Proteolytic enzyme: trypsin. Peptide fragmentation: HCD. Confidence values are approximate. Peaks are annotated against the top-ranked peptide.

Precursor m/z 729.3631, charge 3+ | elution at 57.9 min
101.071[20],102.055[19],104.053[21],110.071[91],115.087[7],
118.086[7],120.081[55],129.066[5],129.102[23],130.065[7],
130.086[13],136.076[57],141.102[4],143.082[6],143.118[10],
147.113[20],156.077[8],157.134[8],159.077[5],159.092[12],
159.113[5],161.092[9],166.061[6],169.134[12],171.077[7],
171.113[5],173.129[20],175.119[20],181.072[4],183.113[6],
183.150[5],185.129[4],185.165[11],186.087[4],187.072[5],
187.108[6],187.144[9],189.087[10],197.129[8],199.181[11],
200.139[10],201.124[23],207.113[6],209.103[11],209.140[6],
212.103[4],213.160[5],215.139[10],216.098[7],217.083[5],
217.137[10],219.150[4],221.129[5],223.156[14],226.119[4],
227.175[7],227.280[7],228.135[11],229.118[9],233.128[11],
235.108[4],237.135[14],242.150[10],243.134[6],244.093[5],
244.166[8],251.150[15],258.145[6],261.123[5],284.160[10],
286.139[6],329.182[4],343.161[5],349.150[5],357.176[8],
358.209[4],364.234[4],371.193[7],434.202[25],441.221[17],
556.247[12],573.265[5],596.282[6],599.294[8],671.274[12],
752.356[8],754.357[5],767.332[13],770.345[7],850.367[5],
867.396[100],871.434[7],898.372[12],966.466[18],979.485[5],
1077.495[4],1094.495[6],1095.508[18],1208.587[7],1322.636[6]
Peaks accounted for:
ion	m/z
Imm-Q	101.071
Imm-E	102.055
Imm-H	110.071
Imm-F	120.081
a2	161.092
b2-H2O	171.077
y1	175.119
b2	189.087
b3-H2O	284.160
int(SLQ)	329.182
int(SFN)	349.150
int(NLE)	357.176
b4-H2O	371.193
y7++	434.202
y3	441.221
y4	556.247
y10-NH3++	596.282
y5	671.274
y6	770.345
y7-NH3	850.367
y7	867.396
y8	966.466
y9-H2O	1077.495
y9	1095.508
y10	1208.587
y11	1322.636
Sequence: TSLSLQSFNLEVPVDDHER, very strong
Chemical formula: C94H148N26O34; Calculated monoisotopic mass: 2185.0651 Da; Share of listed intensity explained: 43%; Cleavages seen: 11 of 18; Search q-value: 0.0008; Neutral mass: 2185.067 Da; Stretches of unproven order: T1-S2, L3-F8, H17-E18